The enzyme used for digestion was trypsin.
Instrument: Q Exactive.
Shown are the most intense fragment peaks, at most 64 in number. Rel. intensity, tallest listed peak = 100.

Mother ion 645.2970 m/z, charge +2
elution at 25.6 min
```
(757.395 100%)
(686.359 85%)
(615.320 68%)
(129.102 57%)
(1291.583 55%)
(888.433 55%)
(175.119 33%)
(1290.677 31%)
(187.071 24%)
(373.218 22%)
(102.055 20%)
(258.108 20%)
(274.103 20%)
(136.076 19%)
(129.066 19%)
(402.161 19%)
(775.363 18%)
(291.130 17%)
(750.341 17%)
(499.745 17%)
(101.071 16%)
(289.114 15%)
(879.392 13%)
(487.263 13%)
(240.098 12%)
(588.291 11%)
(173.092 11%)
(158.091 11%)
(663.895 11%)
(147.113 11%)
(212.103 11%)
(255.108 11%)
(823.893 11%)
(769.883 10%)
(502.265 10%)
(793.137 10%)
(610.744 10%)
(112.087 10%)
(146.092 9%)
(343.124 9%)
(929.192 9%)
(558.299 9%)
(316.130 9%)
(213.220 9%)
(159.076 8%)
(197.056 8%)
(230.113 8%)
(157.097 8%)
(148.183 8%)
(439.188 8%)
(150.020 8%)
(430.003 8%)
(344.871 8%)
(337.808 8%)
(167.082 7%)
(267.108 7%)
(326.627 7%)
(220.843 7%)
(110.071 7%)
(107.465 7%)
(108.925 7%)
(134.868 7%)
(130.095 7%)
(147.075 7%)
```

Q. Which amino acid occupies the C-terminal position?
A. Arginine [R].

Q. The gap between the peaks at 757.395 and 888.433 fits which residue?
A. gap=131.038; residue=methionine (M); residue mass=131.040

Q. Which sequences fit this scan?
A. SGEQMAAGANPTR (confident, 99%)

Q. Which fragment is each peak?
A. 757.395 y8 | 686.359 y7 | 615.320 y6 | 888.433 y9 | 175.119 y1 | 187.071 internal GE | 373.218 y3 | 102.055 imm(E) | 258.108 internal EQ | 274.103 b3 | 129.066 internal AG | 402.161 b4 | 499.745 y10-H2O++ | 101.071 imm(Q) | 487.263 y4 | 240.098 internal EQ-H2O | 158.091 y1-NH3 | 212.103 internal NP | 112.087 imm(R-NH3) | 558.299 y5 | 159.076 internal GE-CO | 230.113 internal EQ-CO